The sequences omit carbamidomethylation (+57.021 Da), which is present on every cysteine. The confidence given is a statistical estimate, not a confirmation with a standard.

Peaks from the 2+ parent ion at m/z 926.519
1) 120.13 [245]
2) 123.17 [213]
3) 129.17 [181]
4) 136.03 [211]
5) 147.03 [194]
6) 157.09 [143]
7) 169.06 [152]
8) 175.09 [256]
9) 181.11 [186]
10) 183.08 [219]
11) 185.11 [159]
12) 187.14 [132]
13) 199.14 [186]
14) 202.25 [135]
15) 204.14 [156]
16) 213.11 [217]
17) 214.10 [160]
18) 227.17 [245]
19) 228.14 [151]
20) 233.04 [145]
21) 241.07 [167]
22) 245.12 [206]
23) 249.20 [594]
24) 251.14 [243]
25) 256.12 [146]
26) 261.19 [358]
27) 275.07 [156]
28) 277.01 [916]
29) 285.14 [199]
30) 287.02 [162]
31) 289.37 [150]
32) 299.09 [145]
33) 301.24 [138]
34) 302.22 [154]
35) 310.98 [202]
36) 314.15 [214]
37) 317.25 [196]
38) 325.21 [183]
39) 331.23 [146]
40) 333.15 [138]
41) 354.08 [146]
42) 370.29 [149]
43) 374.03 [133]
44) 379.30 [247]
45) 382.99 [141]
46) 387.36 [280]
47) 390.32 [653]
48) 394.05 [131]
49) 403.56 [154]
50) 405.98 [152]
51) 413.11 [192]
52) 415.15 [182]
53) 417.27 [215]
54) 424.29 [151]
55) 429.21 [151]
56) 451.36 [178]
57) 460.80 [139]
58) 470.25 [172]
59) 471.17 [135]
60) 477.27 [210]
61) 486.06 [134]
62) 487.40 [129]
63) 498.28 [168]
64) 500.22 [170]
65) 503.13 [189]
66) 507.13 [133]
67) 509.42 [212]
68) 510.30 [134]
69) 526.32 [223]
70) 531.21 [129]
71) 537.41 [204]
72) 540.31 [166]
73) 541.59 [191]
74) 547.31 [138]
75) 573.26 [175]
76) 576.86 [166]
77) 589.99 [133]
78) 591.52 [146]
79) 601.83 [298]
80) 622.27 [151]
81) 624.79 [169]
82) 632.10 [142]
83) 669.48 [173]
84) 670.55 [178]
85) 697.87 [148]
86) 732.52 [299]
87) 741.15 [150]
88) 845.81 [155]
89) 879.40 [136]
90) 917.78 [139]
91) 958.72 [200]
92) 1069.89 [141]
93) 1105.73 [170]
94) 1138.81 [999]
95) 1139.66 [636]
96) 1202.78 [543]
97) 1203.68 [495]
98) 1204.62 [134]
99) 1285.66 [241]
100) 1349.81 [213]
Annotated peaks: 175.09 -> y(1) | 417.27 -> y(3) | 732.52 -> y(6) | 958.72 -> y(8) | 1105.73 -> y(9) | 1202.78 -> y(10) | 1349.81 -> y(11) | 277.01 -> b(2) | 390.32 -> b(3) | 157.09 -> y(1)-H2O | 249.20 -> a(2) | 917.78 -> prec-H2O++ | 120.13 -> imm(F) | 136.03 -> imm(Y) | 1203.68 -> y(10) isotope
Best hit: IYILFPM[Oxidation]IISVEEIR
Match confidence: almost certain, 99%
Elemental formula: C88H142N18O23S
Matched intensity: 25%
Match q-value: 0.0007
Protein: Phosphoenolpyruvate-protein phosphotransferase (ptsI, Q9WXI6)
Residues the ladder does not order: I1-Y2, S10-E12, E13-I14

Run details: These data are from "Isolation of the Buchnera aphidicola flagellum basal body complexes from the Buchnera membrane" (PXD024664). Sampled organism(s): Buchnera aphidicola str. APS (Acyrthosiphon pisum). The sample: strain: APS (symbiont of Acyrthosiphon pisum); material: Buchnera cells isolated from pea aphids; host: Acyrthosiphon pisum line LSR1, 4th instar. Digestion: trypsin. Instrument used: Orbitrap Fusion. MS2 resolution: low (0.5 m/z tolerance).